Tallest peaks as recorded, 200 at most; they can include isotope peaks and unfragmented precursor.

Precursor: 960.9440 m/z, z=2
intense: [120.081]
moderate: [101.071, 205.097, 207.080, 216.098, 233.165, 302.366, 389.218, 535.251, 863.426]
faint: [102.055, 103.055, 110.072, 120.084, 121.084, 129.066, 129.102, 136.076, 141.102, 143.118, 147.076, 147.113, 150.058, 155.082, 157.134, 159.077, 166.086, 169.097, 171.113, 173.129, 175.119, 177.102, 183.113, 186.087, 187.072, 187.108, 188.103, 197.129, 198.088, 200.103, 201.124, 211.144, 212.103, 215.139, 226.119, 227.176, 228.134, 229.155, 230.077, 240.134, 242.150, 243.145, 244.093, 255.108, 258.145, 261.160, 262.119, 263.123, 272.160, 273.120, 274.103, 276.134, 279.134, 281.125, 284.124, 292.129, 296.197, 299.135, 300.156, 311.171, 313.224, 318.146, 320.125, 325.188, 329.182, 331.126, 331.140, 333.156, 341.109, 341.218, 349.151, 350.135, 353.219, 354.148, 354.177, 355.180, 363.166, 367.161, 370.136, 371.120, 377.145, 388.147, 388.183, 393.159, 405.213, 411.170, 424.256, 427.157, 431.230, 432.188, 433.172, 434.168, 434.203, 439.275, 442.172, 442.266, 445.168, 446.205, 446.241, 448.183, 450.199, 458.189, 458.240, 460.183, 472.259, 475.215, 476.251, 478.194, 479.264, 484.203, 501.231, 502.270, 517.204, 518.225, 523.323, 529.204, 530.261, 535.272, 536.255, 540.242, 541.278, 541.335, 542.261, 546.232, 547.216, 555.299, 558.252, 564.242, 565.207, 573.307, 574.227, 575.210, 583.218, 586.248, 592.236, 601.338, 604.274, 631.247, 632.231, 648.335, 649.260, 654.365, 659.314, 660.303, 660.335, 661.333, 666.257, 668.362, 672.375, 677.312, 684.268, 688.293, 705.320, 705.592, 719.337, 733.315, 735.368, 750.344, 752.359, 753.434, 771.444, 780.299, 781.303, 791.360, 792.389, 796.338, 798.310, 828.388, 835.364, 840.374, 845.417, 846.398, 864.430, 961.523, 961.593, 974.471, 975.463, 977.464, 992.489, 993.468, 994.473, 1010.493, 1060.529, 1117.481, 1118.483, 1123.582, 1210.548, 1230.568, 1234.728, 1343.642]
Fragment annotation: 101.071 = imm(Q), 120.081 = imm(F), 121.084 = imm(F)+i, 150.058 = y1, 207.080 = y2, 230.077 = internal-GDG, 233.165 = a2, 255.108 = internal-NTG-H2O, 261.160 = b2, 262.119 = internal-GFG, 263.123 = internal-GFG+i, 273.120 = internal-NTG, 274.103 = internal-TGD, 311.171 = internal-INT-H2O, 320.125 = internal-DGF, 329.182 = internal-INT, 331.126 = internal-TGDG, 333.156 = internal-NAF, 354.148 = y3, 363.166 = internal-FQS, 377.145 = internal-GDGF, 388.147 = internal-NTGD, 388.183 = internal-TTNA, 389.218 = b3, 393.159 = y4-H2O, 411.170 = y4, 434.203 = internal-TNAF, 446.241 = internal-NAFI, 458.240 = b4-H2O, 476.251 = b4, 565.207 = y6-H2O, 583.218 = y6, 660.335 = b6-H2O, 661.333 = b6-H2O+i, 666.257 = y7-H2O, 684.268 = y7, 780.299 = y8-H2O, 781.303 = y8-H2O+i, 792.389 = b7, 798.310 = y8, 845.417 = b8-H2O, 846.398 = b8-NH3, 863.426 = b8, 864.430 = b8+i, 992.489 = b9-H2O, 993.468 = b9-NH3, 994.473 = b9-NH3+i, 1010.493 = b9, 1123.582 = b10
Sequences that fit:
1. IFQSTTNAFINTGDGFGM [confident]
Modified residues: none
Molecular formula: C85H125N21O28S
Calculated monoisotopic mass: 1919.8724 Da
Backbone bonds with an ion: 13 of 17
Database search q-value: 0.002
Organism: Legionella pneumophila
Peptide ends: one end was not made by the enzyme

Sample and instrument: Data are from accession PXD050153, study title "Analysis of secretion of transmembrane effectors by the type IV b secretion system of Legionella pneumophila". The origin of the sample is Legionella pneumophila. Proteins were digested with trypsin. These are HCD spectra acquired on Q Exactive.